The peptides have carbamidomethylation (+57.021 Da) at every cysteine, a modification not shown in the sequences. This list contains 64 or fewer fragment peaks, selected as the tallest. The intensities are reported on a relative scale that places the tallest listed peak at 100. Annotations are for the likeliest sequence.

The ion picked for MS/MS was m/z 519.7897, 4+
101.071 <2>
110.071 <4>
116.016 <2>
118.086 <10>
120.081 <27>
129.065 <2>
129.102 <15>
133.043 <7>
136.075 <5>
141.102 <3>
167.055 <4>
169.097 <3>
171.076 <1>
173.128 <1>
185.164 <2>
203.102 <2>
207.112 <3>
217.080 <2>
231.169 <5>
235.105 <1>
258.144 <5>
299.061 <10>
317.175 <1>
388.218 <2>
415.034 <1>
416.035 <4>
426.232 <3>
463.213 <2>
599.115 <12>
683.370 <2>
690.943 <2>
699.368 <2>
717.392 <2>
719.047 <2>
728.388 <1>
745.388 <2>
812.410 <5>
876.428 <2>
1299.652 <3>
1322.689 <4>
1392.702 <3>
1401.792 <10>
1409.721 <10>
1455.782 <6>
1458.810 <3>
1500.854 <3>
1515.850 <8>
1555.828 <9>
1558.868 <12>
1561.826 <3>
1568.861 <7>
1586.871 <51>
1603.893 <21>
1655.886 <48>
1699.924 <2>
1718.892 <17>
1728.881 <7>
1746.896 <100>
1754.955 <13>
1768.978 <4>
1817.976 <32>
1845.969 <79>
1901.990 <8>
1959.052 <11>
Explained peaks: y1 (118.086), y2 (231.169), b2 (235.105), b7 (876.428), b12 (1401.792), b13 (1458.810), b15 (1586.871), b16 (1746.896), b17 (1845.969), b18 (1959.052), b15-H2O (1568.861), b16-H2O (1728.881), a2 (207.112), a15 (1558.868), a17 (1817.976), int GA-CO (101.071), int GA (129.065), int EK (258.144), immonium F (120.081), immonium C(cam) (133.043)
Sequences that fit:
- FSRRAEEKIKGVGGACVLV | 99%
Modifications: only the fixed ones; Elemental formula: C90H154N28O26S; Explained intensity: 59%; Bonds covered: 8 of 18; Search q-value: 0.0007; From protein: Large ribosomal subunit protein uL15 (Rpl27a, P14115); Residues: 129-147; Protein's organism: Mus musculus; Measured neutral mass: 2075.130 Da; Order not fixed by the main ion series: F1-S2, R3-E7, K8-V12, G14-A15

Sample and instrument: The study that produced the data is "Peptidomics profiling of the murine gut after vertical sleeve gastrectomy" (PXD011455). This one is from Mus musculus. Peptides analyzed as is, no protease digest. The mass spectrometer used for acquisition was Q Exactive.